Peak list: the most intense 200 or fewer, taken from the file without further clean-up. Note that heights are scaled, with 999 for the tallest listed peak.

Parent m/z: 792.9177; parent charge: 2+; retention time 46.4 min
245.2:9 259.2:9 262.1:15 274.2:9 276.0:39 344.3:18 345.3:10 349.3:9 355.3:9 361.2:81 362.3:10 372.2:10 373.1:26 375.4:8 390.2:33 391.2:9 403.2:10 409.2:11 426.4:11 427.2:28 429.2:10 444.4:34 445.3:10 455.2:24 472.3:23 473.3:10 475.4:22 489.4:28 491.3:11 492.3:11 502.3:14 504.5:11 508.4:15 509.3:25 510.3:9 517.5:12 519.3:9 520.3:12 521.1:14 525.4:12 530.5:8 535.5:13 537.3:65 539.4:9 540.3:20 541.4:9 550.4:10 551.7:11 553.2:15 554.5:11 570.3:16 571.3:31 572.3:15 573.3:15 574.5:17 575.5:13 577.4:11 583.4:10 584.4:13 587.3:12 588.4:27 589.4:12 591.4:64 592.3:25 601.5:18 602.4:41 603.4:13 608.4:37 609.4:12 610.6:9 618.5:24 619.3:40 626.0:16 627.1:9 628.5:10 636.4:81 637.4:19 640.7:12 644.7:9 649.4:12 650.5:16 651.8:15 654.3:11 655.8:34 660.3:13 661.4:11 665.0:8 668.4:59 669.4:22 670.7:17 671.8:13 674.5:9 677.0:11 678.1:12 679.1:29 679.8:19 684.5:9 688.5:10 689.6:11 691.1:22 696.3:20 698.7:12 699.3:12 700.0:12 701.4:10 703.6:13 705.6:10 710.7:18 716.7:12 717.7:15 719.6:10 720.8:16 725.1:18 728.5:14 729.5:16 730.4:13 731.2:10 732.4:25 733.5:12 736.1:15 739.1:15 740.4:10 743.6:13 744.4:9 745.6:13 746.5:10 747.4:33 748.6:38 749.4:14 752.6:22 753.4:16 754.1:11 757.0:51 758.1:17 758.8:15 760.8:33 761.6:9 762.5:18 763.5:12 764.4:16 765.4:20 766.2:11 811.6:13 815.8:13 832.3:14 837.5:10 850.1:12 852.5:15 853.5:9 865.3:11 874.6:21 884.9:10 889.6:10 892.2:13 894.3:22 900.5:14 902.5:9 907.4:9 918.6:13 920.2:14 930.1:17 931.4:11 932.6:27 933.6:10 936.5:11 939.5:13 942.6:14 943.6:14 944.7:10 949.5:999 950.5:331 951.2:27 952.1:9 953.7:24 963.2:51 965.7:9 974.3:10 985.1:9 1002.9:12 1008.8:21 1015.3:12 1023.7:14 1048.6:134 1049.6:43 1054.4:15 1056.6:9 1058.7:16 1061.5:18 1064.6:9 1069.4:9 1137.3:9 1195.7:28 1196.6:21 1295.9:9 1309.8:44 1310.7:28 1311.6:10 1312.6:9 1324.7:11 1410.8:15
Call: FQNFVPAIQHEVR, confident
PTMs: none | Monoisotopic mass: 1583.8209 Da | Error: -0.0 ppm | Bonds covered: 5 of 12 | Source protein: Sterol 14-alpha demethylase (CYP51, Q7Z1V1) | Protein positions: 139-151 | Protein's organism: Trypanosoma cruzi | Observed mass: 1583.821 Da
Fragment matches: 949.5 -> y8 | 950.5 -> y8 isotope | 1048.6 -> y9 | 636.4 -> b5 | 537.3 -> b4 | 668.4 -> y5 | 1309.8 -> y11 | 1049.6 -> y9 isotope | 619.3 -> b5-NH3 | 276.0 -> b2 | 608.4 -> a5 | 390.2 -> b3 | 1195.7 -> y10 | 1310.7 -> y11 isotope | 932.6 -> y8-NH3 | 373.1 -> b3-NH3 | 509.3 -> a4 | 618.5 -> b5-H2O | 669.4 -> y5 isotope | 475.4 -> y8++ | 1196.6 -> y10 isotope | 637.4 -> b5 isotope | 933.6 -> y8-NH3 isotope | 391.2 -> b3 isotope

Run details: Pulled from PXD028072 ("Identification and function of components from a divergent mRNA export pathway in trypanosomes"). Species: Trypanosoma cruzi Dm28c. Recorded for this sample: strain: Dm28c; genotype: wild type. The digestion used trypsin. The spectra were recorded on LTQ Orbitrap XL ETD. The fragment scans are low resolution (about ±0.5 m/z).